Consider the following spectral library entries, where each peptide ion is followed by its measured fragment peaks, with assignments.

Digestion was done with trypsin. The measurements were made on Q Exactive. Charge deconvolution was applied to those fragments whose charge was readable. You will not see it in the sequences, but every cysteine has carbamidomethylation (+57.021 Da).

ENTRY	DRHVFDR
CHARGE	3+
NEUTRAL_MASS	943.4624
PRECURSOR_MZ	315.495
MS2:
[175.118,999] "y1"
[437.212,927] "y3"
[272.134,751] "b2"
[255.108,617] "b2-NH3"
[110.071,605] "imm H"
[409.192,575] "b3"
[191.102,555]
[120.080,545] "imm F"
[290.144,308] "y2"
[205.100,241] "b3(2+)"
[159.112,215]
[536.280,194] "y4"
[158.092,162] "y1-NH3"
[244.164,151]
[116.070,135]
[185.164,99]
[944.466,94] "parent"
[273.113,91]
[182.589,85]
[266.171,81]
[112.087,76] "imm R-NH3"
[381.199,75] "a3"
[392.166,74] "b3-NH3"
[180.087,73]
[229.129,73]
[213.086,72]
[158.055,72]
[212.102,71]
[391.182,70] "b3-H2O"
[420.189,69] "y3-NH3"
[256.140,63]
[219.148,59]
[234.144,59]
[263.101,59] "int(FD)"
[115.086,56]
[147.112,56]
[182.098,56]
[173.585,55]
[403.228,52]
[129.102,52]
Confidence: 98%